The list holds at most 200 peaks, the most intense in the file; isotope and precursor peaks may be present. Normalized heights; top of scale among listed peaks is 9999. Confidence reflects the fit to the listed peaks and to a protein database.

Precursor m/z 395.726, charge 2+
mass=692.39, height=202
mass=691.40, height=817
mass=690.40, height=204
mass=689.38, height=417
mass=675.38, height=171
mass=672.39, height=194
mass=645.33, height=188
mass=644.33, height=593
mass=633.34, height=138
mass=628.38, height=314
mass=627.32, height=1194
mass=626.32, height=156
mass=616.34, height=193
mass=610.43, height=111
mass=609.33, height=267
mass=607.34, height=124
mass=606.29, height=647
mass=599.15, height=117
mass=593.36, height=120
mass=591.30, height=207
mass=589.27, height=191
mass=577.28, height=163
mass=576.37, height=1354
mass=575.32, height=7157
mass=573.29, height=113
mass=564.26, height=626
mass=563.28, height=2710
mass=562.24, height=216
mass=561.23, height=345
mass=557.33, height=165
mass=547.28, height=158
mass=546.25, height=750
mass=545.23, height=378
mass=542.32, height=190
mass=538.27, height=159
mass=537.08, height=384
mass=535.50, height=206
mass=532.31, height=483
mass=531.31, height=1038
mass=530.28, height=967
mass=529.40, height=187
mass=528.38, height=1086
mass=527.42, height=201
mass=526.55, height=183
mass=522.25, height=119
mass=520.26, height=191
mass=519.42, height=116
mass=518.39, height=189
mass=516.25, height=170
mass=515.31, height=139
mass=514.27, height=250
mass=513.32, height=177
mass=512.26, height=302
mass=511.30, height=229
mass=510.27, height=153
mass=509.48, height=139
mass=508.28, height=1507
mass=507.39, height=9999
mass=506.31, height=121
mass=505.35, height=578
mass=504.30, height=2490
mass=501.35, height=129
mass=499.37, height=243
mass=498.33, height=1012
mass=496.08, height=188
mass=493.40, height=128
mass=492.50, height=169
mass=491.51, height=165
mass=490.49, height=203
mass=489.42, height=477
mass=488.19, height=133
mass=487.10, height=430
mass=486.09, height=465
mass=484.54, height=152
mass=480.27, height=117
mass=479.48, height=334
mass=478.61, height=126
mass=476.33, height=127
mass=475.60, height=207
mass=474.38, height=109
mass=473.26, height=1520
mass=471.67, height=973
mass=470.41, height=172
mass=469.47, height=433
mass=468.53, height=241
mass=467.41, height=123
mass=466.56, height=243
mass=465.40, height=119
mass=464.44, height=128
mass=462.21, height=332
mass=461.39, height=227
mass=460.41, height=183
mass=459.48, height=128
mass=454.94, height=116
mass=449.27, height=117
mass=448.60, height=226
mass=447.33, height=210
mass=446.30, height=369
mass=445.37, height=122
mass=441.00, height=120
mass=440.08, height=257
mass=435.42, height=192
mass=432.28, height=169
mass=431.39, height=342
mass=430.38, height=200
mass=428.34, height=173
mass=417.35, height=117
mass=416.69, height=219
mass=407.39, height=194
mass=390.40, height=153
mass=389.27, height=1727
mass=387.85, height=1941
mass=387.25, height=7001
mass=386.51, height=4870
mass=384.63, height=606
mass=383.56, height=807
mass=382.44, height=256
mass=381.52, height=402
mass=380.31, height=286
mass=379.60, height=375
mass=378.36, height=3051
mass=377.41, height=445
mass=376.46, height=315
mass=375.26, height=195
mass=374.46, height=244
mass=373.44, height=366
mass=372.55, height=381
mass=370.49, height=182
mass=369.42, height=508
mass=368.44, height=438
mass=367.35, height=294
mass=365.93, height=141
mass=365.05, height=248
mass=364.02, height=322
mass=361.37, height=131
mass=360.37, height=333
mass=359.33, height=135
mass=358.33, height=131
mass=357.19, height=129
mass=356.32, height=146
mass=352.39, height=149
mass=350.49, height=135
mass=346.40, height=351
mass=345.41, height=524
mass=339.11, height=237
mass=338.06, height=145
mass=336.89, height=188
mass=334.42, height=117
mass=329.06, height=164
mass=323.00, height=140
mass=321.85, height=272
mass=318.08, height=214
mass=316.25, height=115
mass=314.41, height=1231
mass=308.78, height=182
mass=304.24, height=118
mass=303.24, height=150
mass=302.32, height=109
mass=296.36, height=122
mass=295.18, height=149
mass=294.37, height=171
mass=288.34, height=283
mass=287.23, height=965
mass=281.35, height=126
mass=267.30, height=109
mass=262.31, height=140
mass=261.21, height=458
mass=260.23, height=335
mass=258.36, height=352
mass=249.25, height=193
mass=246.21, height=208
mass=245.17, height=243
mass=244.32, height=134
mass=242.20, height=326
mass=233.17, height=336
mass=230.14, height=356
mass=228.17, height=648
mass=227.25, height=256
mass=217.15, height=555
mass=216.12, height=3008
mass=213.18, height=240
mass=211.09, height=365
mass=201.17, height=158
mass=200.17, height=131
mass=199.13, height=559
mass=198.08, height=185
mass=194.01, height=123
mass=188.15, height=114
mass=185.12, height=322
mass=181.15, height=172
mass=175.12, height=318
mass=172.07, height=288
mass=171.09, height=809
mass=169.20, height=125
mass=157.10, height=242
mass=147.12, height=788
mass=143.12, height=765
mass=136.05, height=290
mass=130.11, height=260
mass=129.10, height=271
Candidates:
1) TNAPFLK [fairly confident, 95%]
Elemental formula: C37H59N9O10; Intensity explained: 28%; Backbone bonds with an ion: 5 of 6; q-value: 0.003; Precursor neutral mass: 789.437 Da
Interpreted peaks: y1 at 147.12, b2-NH3 at 199.13, b2 at 216.12, y2 at 260.23, b3 at 287.23, precursor-H2O 2+ at 386.51, y3-H2O at 389.27, y3-H2O isotope at 390.40, y4 at 504.30, y4 isotope at 505.35, b5-NH3 at 514.27, b5 at 531.31, b5 isotope at 532.31, y5 at 575.32, y5 isotope at 576.37, b6-NH3 at 627.32, b6-NH3 isotope at 628.38, b6 at 644.33, b6 isotope at 645.33, y6 at 689.38, y6 isotope at 690.40

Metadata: Biological source: Magallana gigas. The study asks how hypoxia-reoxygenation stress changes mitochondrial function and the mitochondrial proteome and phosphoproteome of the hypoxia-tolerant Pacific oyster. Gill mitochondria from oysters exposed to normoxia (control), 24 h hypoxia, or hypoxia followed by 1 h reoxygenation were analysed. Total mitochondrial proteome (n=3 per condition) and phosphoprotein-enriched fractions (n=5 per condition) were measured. Experimental condition: material: gill mitochondria; extract: phosphoprotein-enriched mitochondrial proteins. Proteins were proteolysed with trypsin. MS2 resolution: low (0.5 m/z tolerance).